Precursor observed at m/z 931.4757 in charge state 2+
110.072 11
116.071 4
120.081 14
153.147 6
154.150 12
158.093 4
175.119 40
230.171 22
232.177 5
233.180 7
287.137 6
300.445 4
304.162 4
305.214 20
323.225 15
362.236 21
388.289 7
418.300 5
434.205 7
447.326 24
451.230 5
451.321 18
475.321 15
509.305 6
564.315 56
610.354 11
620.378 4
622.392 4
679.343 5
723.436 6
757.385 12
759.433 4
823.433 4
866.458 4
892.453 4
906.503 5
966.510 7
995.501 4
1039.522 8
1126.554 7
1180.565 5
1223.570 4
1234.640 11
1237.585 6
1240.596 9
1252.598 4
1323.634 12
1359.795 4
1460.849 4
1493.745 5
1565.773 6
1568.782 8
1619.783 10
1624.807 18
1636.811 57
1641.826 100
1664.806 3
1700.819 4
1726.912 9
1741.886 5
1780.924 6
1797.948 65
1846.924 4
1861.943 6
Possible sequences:
#1 [TMTpro]-GIM[Oxidation]NSFVNDIFER (99%)
Chemical formula: C76[13C]7H129N19[15N]2O25S | Theoretical neutral mass: 1860.9365 Da | Matched intensity: 37% | Bonds covered: 11 of 12 | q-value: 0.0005 | Measured neutral mass: 1860.937 Da | Order not fixed by the main ion series: V7-N8
Annotation: {"imm F": 120.08, "y1-NH3": 158.09, "y1": 175.12, "y2-NH3": 287.14, "y2": 304.16, "intact tag": 305.21, "b1": 362.24, "y3-NH3": 434.21, "a2": 447.33, "y3": 451.23, "b2": 475.32, "y4": 564.32, "y5": 679.34, "b5-CH4SO": 759.43, "b5": 823.43, "y7": 892.45, "b6-CH4SO": 906.50, "y8": 1039.52, "y9": 1126.55, "y10-NH3": 1223.57, "b9-CH4SO": 1234.64, "y10": 1240.60, "y11-CH4SO": 1323.63, "p": 1861.94}

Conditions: The sample comes from Homo sapiens. enzyme=trypsin. Instrument for these spectra: Q Exactive HF-X. Charge deconvolution was applied to those fragments whose charge was readable.